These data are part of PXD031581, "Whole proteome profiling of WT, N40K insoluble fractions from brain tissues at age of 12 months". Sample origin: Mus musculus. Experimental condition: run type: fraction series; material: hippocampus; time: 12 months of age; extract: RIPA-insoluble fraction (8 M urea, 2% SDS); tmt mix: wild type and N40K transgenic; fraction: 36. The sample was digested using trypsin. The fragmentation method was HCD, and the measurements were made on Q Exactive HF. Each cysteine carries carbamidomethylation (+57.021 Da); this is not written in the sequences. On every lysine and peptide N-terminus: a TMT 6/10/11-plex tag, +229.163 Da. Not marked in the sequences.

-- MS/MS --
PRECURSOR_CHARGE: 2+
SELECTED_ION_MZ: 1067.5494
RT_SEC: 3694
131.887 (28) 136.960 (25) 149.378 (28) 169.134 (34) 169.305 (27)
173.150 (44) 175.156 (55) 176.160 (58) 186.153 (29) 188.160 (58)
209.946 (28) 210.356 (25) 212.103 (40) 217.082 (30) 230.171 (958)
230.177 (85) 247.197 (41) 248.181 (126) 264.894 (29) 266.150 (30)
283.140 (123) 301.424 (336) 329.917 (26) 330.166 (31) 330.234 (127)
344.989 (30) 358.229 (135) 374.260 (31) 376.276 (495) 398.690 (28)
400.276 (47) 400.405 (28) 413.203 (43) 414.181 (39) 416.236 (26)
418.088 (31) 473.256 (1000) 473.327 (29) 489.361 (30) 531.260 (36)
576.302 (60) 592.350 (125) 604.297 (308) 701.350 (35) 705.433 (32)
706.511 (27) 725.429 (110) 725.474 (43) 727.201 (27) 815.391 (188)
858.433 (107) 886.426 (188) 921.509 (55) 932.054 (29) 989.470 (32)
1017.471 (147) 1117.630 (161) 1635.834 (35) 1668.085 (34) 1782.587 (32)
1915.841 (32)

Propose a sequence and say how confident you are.
QDMPNAMPVSELTDK, probability 99%

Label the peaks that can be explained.
int PN 212.103, int SE 217.082, whole tag 230.171, int PNA 283.140, int SEL 330.166, a(1) 330.234, b(1) 358.229, y(1) 376.276, int PVSE 413.203, int MPNA 414.181, b(2) 473.256, a(3) 576.302, y(3) 592.350, b(3) 604.297, b(4) 701.350, y(4) 705.433, b(5) 815.391, a(6) 858.433, b(6) 886.426, y(6) 921.509, a(7) 989.470, b(7) 1017.471, y(8) 1117.630

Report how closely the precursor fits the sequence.
theoretical_mz=1067.5499; error=-0.4 ppm.

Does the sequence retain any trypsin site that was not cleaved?
None present.

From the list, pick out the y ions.
y1, y3, y4, y6 and y8.